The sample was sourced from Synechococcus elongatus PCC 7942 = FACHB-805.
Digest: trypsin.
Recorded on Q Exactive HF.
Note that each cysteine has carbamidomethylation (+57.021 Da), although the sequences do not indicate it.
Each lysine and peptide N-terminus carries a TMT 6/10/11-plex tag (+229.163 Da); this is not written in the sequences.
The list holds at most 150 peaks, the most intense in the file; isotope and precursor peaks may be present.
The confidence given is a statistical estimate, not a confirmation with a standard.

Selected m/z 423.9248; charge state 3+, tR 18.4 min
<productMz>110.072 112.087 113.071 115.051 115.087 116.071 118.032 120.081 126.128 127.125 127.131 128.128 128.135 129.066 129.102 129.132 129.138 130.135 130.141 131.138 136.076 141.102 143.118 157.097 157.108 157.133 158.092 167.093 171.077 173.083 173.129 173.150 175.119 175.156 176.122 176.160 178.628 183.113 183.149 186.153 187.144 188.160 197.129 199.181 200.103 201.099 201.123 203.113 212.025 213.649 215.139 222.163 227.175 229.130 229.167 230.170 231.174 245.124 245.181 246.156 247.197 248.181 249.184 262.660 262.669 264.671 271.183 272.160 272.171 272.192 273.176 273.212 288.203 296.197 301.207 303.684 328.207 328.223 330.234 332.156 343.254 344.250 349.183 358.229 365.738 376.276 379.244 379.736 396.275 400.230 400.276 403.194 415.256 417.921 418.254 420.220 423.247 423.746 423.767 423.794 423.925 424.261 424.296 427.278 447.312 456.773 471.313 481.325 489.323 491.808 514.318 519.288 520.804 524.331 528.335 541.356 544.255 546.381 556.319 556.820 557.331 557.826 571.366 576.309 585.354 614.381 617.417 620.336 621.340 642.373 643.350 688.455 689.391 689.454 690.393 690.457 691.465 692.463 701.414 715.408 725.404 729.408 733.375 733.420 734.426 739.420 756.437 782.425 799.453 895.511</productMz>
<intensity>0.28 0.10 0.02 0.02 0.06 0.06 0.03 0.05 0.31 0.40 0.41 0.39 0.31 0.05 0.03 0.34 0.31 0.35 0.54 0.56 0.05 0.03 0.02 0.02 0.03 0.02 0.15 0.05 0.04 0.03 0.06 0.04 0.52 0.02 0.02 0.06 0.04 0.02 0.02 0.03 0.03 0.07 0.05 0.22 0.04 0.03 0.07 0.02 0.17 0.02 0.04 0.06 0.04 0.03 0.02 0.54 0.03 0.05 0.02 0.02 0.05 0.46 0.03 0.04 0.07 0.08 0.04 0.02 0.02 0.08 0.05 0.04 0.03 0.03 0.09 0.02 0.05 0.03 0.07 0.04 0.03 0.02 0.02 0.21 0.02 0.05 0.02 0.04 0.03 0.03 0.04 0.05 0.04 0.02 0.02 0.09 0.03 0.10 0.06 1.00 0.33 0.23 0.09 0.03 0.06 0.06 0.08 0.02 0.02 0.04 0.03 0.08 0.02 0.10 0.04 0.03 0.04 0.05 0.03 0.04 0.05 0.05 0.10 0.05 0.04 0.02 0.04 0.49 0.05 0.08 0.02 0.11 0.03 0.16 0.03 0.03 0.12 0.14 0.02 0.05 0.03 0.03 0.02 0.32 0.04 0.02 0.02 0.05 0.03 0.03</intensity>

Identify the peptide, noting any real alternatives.
QIGGGSPLRR
Estimated confidence: 99%
Could also be: n/a

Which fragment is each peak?
immonium R-NH3 at 112.09, reporter at 126.13, reporter at 127.13, reporter at 127.13, reporter at 128.13, reporter at 128.14, reporter at 129.13, reporter at 129.14, reporter at 130.14, reporter at 130.14, reporter at 131.14, y1-H2O at 157.11, y1-NH3 at 158.09, y1 at 175.12, y1 iso1 at 176.12, tag ion at 230.17, tag ion iso1 at 231.17, y4-NH3++ at 262.67, y4++ at 271.18, a1 at 330.23, b1 at 358.23, y8++ at 400.23, p-H2O+++ at 417.92, p-H2O+++ iso1 at 418.25, p+++ at 423.93, p+++ iso1 at 424.26, y3-NH3 at 427.28, y9++ at 456.77, b2 at 471.31, y4-NH3 at 524.33, b3 at 528.34, y4 at 541.36, b4 at 585.35, a5 at 614.38, b5 at 642.37, a6 at 701.41, y7-NH3 at 725.40, b6 at 729.41, y8-NH3 at 782.43, y8 at 799.45, y9-NH3 at 895.51

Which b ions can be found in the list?
b1, b2, b3, b4, b5 and b6.

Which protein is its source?
Ferrochelatase (hemH, Q31S00), residues 63 to 72.

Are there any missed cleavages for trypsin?
Cleavage did not occur after R9; the total is 1.